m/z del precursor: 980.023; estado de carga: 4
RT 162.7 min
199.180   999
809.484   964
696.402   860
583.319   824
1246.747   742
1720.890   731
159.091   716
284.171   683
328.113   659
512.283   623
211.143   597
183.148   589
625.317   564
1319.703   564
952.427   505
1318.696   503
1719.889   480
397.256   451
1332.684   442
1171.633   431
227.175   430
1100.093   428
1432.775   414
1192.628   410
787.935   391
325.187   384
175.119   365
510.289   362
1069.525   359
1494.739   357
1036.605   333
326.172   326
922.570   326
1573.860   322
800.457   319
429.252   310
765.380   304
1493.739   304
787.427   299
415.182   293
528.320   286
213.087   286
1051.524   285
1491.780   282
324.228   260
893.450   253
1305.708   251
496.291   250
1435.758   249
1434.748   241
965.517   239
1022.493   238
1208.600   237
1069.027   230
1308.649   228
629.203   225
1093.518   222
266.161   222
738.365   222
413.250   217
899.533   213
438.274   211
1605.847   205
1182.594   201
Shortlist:
1. LIWTIAEHIDLEGLDPLLADDPDDPLNIIIAN(+0.98)IHK, probability 0.98
Modifications: deamidation on N32
Monoisotopic mass: 3916.0510 Da
Bond coverage: 18 of 34
Precursor neutral mass: 3916.063 Da
Peak assignments: 199.180 = a2, 809.484 = y7, 696.402 = y6, 583.319 = y5, 1246.747 = y11, 1720.890 = b15 13C, 159.091 = imm(W), 284.171 = y2, 328.113 = internal-DDP, 512.283 = y4, 211.143 = internal-PL, 183.148 = internal-PL-CO, 625.317 = internal-PLLADD, 1719.889 = b15, 397.256 = y3, 227.175 = b2, 1192.628 = b10, 787.935 = y14(2+) 13C, 325.187 = internal-PLN, 510.289 = y9-NH3(2+), 1036.605 = y9, 326.172 = internal-LDP, 922.570 = y8, 1573.860 = y14, 787.427 = y14(2+), 415.182 = internal-DLEG, 213.087 = internal-DP, 1491.780 = b13, 324.228 = internal-PLL, 893.450 = y16-H2O(2+), 1305.708 = b11, 496.291 = b4-H2O, 1435.758 = b12 13C, 1434.748 = b12, 965.517 = b17(2+), 266.161 = y2-H2O, 413.250 = b3

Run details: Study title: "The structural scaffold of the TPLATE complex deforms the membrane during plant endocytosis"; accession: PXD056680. Sample: Arabidopsis thaliana. Digestion: trypsin.